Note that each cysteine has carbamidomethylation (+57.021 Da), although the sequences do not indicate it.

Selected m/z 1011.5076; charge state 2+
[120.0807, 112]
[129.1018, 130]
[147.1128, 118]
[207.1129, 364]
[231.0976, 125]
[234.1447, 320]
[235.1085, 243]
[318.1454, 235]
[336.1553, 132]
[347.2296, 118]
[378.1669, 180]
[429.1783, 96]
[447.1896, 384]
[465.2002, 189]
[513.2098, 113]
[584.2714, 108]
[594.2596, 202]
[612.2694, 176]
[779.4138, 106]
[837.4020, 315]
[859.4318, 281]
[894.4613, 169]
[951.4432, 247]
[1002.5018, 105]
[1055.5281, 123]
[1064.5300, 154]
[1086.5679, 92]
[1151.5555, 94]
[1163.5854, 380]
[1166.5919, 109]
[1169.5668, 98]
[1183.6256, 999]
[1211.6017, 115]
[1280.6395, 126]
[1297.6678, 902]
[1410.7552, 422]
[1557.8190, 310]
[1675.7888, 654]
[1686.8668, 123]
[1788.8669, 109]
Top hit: SFTEFINPARPWNDISK, 0.99
PTMs: none | Molecular formula: C93H136N24O27 | Explained intensity: 87% | Bond coverage: 11 of 16 | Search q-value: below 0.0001 | Taxon: Toxoplasma gondii
Fragment assignments: 1183.6256 is y10+ | 1297.6678 is y11+ | 1675.7888 is b14+ | 1410.7552 is y12+ | 447.1896 is b4-H2O+ | 1163.5854 is b10+ | 207.1129 is a2+ | 234.1447 is y2+ | 1557.8190 is y13+ | 859.4318 is y7+ | 235.1085 is b2+ | 318.1454 is b3-H2O+ | 594.2596 is b5-H2O+ | 465.2002 is b4+ | 378.1669 is FTE internal | 612.2694 is b5+ | 894.4613 is y15++ | 336.1553 is b3+ | 129.1018 is y1-H2O+ | 1280.6395 is y11-NH3+ | 231.0976 is TE internal | 1686.8668 is y14+ | 147.1128 is y1+ | 347.2296 is y3+ | 513.2098 is PWND internal | 120.0807 is F immonium | 1788.8669 is b15+ | 1166.5919 is y10-NH3+ | 584.2714 is a5+ | 779.4138 is y13++ | 1002.5018 is p-H2O++ | 1086.5679 is y9+

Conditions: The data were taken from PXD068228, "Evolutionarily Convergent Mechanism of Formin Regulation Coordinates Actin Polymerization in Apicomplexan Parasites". The sample material stems from Toxoplasma gondii ME49. Sample details: strain: ME49; extract: in-gel tryptic digest. Protease: trypsin. MS instrument: Orbitrap Eclipse.